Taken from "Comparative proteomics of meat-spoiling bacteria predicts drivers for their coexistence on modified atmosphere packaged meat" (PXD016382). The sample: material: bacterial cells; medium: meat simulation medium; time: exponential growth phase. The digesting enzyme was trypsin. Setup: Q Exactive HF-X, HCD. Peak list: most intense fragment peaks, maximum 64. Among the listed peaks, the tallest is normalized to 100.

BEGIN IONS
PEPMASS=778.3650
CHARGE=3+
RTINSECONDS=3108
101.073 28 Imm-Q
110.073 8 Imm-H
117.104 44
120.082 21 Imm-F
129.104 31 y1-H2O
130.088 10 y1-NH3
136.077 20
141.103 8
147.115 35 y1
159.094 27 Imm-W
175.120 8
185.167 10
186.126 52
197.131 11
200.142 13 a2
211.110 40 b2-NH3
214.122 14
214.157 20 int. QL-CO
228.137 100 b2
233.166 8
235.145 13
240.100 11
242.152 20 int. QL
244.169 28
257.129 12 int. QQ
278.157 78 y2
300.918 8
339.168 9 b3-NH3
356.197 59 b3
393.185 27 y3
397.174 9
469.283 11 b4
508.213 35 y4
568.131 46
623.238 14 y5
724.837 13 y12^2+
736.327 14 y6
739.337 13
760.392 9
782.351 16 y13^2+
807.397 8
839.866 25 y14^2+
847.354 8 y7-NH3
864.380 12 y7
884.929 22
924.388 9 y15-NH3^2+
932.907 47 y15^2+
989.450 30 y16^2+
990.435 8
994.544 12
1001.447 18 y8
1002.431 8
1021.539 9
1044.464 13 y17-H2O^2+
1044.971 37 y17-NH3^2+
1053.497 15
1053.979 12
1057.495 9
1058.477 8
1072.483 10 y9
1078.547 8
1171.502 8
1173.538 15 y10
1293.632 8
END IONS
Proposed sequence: VQQLWDDFQTAHQLDN[Deamidated]DMK (confidence 99%)
Mods: deamidation on N16
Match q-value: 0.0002